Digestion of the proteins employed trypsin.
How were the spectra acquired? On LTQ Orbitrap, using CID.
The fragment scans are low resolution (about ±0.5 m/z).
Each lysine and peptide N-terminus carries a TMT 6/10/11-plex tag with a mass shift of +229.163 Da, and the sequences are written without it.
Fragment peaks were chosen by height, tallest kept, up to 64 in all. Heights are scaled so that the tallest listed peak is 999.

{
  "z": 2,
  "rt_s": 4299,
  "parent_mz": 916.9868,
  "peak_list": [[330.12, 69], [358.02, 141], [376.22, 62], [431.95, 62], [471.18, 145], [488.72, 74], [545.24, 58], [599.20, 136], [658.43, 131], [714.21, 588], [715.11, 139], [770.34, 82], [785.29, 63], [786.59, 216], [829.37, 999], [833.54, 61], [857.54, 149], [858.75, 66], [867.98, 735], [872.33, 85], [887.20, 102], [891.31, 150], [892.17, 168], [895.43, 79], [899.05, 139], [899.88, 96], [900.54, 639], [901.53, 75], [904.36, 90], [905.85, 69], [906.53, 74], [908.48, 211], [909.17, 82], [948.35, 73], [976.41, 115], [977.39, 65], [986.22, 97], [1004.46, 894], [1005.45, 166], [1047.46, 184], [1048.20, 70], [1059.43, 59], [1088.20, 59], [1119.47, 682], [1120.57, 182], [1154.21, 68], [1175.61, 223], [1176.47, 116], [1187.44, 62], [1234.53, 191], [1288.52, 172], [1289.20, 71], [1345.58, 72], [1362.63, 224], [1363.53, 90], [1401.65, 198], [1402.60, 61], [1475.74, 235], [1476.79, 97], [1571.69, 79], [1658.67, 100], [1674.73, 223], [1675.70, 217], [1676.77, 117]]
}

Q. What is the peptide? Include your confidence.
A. QLQDDFAQLLQER
Probability: 0.99

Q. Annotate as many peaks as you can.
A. {"829.37": "b5", "1004.46": "y8", "1119.47": "y9", "714.21": "b4", "1475.74": "y12", "1362.63": "y11", "1175.61": "b8", "786.59": "y6", "1401.65": "b10", "1234.53": "y10", "1047.46": "b7", "1120.57": "y9 M+1", "1288.52": "b9", "1005.45": "y8 M+1", "857.54": "y7", "471.18": "b2", "358.02": "b1", "715.11": "b4 M+1", "599.20": "b3", "658.43": "y5", "1176.47": "b8 M+1", "976.41": "b6", "1658.67": "b12", "1476.79": "y12 M+1", "1363.53": "y11 M+1", "948.35": "a6", "1345.58": "y11-NH3", "330.12": "a1", "977.39": "b6 M+1", "431.95": "y3", "1402.60": "b10 M+1", "545.24": "y4"}

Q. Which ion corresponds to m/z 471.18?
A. m/z: 471.18 | Ion: b2 | Description: the first 2 residues (QL), charge 1+